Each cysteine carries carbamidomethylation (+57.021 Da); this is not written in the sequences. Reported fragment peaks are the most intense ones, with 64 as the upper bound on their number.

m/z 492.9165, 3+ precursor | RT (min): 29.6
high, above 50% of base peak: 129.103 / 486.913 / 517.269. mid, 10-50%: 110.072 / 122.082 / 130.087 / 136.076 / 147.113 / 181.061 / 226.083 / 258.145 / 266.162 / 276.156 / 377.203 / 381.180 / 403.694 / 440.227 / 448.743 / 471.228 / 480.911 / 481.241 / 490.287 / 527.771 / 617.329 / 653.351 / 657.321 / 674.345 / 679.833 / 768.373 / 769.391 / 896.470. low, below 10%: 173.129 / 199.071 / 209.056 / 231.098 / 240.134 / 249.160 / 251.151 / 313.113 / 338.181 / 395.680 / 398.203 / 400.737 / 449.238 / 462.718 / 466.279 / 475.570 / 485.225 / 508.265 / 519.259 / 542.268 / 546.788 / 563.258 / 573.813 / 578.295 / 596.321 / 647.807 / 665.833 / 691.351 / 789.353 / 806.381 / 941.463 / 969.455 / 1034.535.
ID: ENSIHKDYITEK (confidence 99%)
Mods: none
Elemental formula: C64H101N17O23
Matched intensity: 72%
Backbone bonds with an ion: 11 of 11
Protein match: 4-galactosyl-N-acetylglucosaminide 3-alpha-L-fucosyltransferase 9 (FUT9, Q9Y231)
Organism: Homo sapiens
Residues whose order the peaks leave open: none
Peaks accounted for:
Imm-H 110.072
y1-H2O 129.103
y1-NH3 130.087
Imm-Y 136.076
y1 147.113
b2-H2O 226.083
int. TE 231.098
int. IH 251.151
y2-H2O 258.145
int. HK 266.162
y2 276.156
b3-H2O 313.113
int. SIH 338.181
y3 377.203
b7-H2O²⁺ 403.694
y7-NH3²⁺ 440.227
y7²⁺ 448.743
int. SIHK 466.279
b8-H2O²⁺ 485.225
p-H2O³⁺ 486.913
y4 490.287
y8-H2O²⁺ 508.265
y8²⁺ 517.269
b5-H2O 563.258
y9²⁺ 573.813
y10²⁺ 617.329
y5 653.351
y11-NH3²⁺ 665.833
y11²⁺ 674.345
b6-H2O 691.351
y6 768.373
b7-H2O 806.381
y7 896.470

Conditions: The sample material stems from Homo sapiens. Ion dissociation was performed by HCD.